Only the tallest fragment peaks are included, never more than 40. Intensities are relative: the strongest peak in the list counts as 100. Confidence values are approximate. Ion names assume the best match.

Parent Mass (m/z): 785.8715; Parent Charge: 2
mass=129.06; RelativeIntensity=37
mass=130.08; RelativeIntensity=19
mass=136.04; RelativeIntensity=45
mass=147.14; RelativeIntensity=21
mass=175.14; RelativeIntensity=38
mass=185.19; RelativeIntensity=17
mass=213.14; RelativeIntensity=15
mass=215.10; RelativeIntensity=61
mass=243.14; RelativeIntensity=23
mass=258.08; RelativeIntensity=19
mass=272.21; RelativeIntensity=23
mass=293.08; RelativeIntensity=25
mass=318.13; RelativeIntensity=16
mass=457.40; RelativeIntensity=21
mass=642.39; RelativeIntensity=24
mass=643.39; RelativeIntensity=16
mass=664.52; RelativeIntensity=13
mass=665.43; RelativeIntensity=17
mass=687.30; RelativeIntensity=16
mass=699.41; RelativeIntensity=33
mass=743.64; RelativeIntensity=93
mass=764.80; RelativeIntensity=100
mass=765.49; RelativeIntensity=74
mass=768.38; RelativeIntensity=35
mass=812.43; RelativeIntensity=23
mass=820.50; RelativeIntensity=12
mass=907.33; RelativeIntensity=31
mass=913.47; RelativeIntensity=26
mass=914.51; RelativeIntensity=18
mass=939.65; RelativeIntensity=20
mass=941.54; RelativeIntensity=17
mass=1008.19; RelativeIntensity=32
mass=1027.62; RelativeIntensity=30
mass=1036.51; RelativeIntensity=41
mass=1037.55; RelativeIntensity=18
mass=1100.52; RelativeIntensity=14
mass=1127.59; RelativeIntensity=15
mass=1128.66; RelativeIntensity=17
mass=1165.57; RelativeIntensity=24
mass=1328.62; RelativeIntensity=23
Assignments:
- y1, 147.14
- y3, 318.13
- y7, 820.50
- y8, 907.33
- y9, 1036.51
- y10, 1165.57
- y11, 1328.62
- b2, 243.14
- y1-H2O, 129.06
- a2, 215.10
- imm. Y, 136.04
- y9 M+1, 1037.55
What it could be:
  EIYEESSTWKGNK | 0.99
Modified residues: none
Precursor mass error: -1.7 ppm
Intensity explained: 30%
Cleavages seen: 7 of 12
Neutral mass: 1569.728 Da

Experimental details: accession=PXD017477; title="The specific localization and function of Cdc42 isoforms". The sample material stems from Homo sapiens. The study asks whether the two splice isoforms of CDC42, the ubiquitous (CDC42u) and the brain isoform (CDC42b), bind different partners. GFP-tagged constitutively active forms of each isoform, and a GFP-only control, were expressed in HEK cells and pulled down with GFP-Trap beads. Co-precipitated proteins were identified by LC-MS/MS with 4 replicates per condition. Sample conditions: strain: HEK; material: cell lysate; extract: GFP-Trap immunoprecipitation, on-bead trypsin/LysC digest; time: 2 days after transfection. The digesting enzyme was trypsin. Acquired on Orbitrap Fusion with HCD. Fragment m/z values are accurate only to about 0.5.